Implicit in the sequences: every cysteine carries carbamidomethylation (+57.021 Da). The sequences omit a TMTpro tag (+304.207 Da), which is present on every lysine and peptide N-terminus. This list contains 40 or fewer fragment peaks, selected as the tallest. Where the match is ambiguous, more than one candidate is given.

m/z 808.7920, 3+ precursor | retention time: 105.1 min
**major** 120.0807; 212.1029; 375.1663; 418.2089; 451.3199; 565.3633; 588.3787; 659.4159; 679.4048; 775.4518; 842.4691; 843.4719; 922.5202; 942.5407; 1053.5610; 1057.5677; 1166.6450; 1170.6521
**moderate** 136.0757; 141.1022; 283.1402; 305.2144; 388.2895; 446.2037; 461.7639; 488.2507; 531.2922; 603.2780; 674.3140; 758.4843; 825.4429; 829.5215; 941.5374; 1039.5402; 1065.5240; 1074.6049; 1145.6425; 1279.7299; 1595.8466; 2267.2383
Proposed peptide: LVEEFMLLANMAVAHK - secure
Modifications: only the fixed ones; Monoisotopic mass: 2423.3566 Da; Precursor error: -1.0 ppm; Intensity explained: 45%; Backbone bonds with an ion: 11 of 15; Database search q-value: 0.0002; Protein's organism: Rattus norvegicus
Fragment matches:
120.0807 imm(F)
305.2144 intact tag
451.3199 y1
588.3787 y2
659.4159 y3
758.4843 y4
775.4518 b4
829.5215 y5
922.5202 b5
1053.5610 b6
1074.6049 y7
1145.6425 y8
1166.6450 b7
1279.7299 b8
1595.8466 b11

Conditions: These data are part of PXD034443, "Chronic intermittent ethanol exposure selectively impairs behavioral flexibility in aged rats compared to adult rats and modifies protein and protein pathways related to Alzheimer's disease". The material is from Rattus norvegicus. Sample details: material: hippocampus; time: young adult (8 weeks old at start); tmt mix: ethanol gavage and water gavage rats; fraction: 22. The digesting enzyme was trypsin. Acquisition instrument: Q Exactive HF.